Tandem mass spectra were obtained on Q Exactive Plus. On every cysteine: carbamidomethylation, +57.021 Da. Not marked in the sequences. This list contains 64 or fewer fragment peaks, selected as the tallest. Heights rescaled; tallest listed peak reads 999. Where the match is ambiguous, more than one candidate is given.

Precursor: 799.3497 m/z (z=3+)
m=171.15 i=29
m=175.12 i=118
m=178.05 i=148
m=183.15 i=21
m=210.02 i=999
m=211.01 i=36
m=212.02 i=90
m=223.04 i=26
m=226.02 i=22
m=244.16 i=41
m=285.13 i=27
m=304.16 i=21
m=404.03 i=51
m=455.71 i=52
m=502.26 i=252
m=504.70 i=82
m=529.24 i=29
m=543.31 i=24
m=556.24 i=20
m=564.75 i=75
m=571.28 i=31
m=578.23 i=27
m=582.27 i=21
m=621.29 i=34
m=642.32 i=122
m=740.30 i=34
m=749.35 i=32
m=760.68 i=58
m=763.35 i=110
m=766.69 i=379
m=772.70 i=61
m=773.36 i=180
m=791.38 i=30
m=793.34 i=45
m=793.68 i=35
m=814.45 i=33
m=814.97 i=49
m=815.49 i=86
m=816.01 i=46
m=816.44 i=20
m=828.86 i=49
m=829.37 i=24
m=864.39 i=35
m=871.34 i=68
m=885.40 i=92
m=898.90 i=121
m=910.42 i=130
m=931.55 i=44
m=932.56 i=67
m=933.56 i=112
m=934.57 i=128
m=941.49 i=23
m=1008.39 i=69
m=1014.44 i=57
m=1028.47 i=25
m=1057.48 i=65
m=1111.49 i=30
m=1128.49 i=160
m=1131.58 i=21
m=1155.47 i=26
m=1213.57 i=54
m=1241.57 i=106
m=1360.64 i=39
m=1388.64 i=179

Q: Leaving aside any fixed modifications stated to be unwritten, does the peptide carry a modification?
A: Yes, report phosphorylation on S15.

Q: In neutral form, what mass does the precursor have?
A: 2395.027 Da; that is (m/z − 1.00728) times 3.

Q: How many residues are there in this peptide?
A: 19 residues in total.

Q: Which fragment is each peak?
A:
175.12 y1+ +R
304.16 y2+ +E
502.26 y4+ +PT
740.30 y6+ +AS(ph)
871.34 y7+ +M
1008.39 y8+ +H
504.70 y8++
1155.47 y9+ +F
578.23 y9++
885.40 b7+
1014.44 b8+ +E
1128.49 b9+ +N
564.75 b9++
1241.57 b10+ +I
621.29 b10++
1388.64 b11+ +F
763.35 b12++ +H
864.39 b14++ +MA
571.28 y5-H3PO4+
642.32 y6-H3PO4+
773.36 y7-H3PO4+
910.42 y8-H3PO4+
455.71 y8-H3PO4++
1057.48 y9-H3PO4+
529.24 y9-H3PO4++
829.37 y14-H3PO4++
556.24 b9-NH3++
898.90 b15-H3PO4++
1213.57 a10+
1360.64 a11+
766.69 precursor-H3PO4+++
793.34 precursor-H2O+++
285.13 int FH
793.68 precursor-H2O+++ isotope

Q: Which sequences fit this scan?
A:
1. ERLQNEDENIFHMAS(ph)PTER	almost certain